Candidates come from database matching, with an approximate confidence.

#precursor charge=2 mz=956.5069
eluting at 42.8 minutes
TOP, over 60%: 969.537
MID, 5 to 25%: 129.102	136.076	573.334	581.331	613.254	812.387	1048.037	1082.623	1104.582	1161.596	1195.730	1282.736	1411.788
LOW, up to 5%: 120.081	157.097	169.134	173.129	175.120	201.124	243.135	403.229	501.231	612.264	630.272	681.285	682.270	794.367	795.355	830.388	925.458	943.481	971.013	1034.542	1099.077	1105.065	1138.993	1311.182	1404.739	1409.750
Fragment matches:
- 175.12: y1 +R
- 403.23: y3 +VE
- 573.33: y5 +AV
- 969.54: y9
- 1082.62: y10 +I
- 1282.74: y12 +SL
- 1411.79: y13 +E
- 201.12: b2 +SI
- 501.23: b5 +EGN
- 630.27: b6 +E
- 830.39: b8 +SL
- 943.48: b9 +I
- 612.26: b6-H2O
- 613.25: b6-NH3
- 812.39: b8-H2O
- 925.46: b9-H2O
- 173.13: a2
- 243.14: internal IE
Ranking:
1. SIEGNESLIPALDAVVER - highly likely, 90%
Error: +2.3 ppm | Source protein: oxoglutarate dehydrogenase (succinyl-transferring) (Celly_1820, F0RC09) | Location: 208-225 | Species: Cellulophaga lytica | Precursor neutral mass: 1910.999 Da | Cleavage: one end was not made by the enzyme | Stretches of unproven order: S1-I2, E3-N5, S7-L8, P10-D13, A14-V15, V16-E17

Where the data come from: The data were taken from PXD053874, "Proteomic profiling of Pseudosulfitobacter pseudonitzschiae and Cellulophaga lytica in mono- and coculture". The study covers Cellulophaga lytica and Pseudosulfitobacter pseudonitzschiae. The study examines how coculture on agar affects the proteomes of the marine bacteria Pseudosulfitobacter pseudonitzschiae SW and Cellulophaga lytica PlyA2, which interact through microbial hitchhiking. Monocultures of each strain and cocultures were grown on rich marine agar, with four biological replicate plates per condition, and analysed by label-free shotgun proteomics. The sample was digested using trypsin. Tandem mass spectra were obtained on Orbitrap Exploris 480 by means of HCD fragmentation.